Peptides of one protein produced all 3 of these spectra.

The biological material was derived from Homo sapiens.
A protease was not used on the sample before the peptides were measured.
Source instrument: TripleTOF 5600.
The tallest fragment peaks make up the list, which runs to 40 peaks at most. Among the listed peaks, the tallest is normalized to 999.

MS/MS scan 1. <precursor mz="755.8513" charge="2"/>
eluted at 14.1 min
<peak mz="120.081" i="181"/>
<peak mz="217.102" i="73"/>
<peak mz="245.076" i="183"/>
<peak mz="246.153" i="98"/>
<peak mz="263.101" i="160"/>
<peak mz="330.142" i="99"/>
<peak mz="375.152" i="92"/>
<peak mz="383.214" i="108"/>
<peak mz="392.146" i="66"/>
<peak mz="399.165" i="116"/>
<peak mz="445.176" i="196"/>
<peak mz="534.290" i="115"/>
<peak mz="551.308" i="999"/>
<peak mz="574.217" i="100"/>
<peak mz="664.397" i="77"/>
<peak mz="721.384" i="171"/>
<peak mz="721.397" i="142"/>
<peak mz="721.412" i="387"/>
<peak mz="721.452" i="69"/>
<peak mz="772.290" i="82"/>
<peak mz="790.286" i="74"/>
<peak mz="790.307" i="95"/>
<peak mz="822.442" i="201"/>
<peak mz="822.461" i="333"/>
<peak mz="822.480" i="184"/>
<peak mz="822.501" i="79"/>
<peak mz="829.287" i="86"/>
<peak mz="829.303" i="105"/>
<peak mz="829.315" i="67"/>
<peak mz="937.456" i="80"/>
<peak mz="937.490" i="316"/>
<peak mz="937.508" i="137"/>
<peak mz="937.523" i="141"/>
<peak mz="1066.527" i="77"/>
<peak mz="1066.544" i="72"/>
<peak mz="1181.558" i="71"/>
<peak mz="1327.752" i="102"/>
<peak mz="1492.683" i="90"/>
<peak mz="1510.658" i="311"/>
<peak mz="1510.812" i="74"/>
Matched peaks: 246.153 y2, 383.214 y3, 551.308 y5, 664.397 y6, 721.412 y7, 822.461 y8, 937.490 y9, 1066.527 y10, 1181.558 y11, 330.142 b3, 445.176 b4, 574.217 b5, 790.286 b7, 772.290 b7-H2O, 829.303 b8-H2O, 245.076 int DE, 263.101 int FD, 392.146 int FDE, 120.081 immonium F
Possible sequences: {"(pyro)-QAFDEDTGLPAHAR": 0.99}

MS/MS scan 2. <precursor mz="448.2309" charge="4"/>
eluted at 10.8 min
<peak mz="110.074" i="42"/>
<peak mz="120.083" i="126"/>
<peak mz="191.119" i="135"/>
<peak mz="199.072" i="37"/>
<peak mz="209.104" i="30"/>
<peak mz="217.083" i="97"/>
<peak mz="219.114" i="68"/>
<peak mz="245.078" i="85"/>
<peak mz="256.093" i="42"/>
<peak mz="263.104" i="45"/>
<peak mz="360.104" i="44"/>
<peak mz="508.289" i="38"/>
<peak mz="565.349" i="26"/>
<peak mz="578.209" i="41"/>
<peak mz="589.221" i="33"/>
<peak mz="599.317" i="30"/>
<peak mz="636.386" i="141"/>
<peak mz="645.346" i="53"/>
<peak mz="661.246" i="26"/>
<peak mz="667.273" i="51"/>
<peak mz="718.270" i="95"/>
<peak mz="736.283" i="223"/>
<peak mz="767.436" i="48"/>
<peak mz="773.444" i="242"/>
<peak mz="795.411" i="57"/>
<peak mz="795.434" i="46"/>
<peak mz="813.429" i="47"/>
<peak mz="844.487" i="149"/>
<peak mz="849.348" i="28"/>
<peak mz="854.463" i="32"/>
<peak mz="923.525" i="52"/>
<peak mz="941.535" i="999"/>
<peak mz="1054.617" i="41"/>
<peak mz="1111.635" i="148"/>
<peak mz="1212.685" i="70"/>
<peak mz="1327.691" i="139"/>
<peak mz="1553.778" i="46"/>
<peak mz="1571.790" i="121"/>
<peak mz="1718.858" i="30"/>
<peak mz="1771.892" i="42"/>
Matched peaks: 565.349 y4, 636.386 y5, 773.444 y6, 844.487 y7, 941.535 y8, 1054.617 y9, 1111.635 y10, 1212.685 y11, 1571.790 y14, 1718.858 y15, 219.114 b2, 578.209 b5, 736.283 b7, 1553.778 y14-H2O, 661.246 b6-H2O, 718.270 b7-H2O, 191.119 a2, 199.072 int DT-H2O, 209.104 int AH, 217.083 int DT, 245.078 int DE, 263.104 int FD, 360.104 int DED, 110.074 immonium H, 120.083 immonium F
Possible sequences: {"AFDEDTGLPAHARYVK": 0.99}

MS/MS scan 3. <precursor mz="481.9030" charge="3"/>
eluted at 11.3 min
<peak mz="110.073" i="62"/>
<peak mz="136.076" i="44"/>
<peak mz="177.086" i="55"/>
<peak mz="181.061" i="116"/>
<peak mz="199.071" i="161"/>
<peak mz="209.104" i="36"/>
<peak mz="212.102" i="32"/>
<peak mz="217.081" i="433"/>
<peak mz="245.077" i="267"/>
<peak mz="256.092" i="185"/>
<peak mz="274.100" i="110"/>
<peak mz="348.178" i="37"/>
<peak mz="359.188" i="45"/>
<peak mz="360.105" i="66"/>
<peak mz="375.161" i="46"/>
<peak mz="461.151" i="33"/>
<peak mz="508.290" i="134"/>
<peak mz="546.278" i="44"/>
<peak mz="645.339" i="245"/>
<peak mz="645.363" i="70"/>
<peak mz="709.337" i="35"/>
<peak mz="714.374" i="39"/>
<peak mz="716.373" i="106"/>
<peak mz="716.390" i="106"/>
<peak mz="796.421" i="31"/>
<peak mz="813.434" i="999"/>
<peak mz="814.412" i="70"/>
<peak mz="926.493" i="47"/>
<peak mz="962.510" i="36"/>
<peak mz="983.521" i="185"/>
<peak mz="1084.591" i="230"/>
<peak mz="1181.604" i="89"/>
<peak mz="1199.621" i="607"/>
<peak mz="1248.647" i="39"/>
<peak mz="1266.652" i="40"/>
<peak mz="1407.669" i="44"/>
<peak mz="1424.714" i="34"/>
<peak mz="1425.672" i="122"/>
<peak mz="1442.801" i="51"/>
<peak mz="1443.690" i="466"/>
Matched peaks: 508.290 y4, 645.339 y5, 716.390 y6, 813.434 y7, 1084.591 y10, 1199.621 y11, 245.077 b2, 360.105 b3, 461.151 b4, 796.421 y7-NH3, 1181.604 y11-H2O, 217.081 a2, 1443.690 parent, 209.104 int AH, 110.073 immonium H, 136.076 immonium Y
Possible sequences: {"DEDTGLPAHARYV": 0.99}

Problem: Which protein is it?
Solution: Desmoglein-2 (DSG2, Q14126).

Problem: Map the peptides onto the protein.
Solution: QAFDEDTGLPAHAR (414-427), AFDEDTGLPAHARYVK (415-430), DEDTGLPAHARYV (417-429).

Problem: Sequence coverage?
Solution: 17/1118 residues (2%).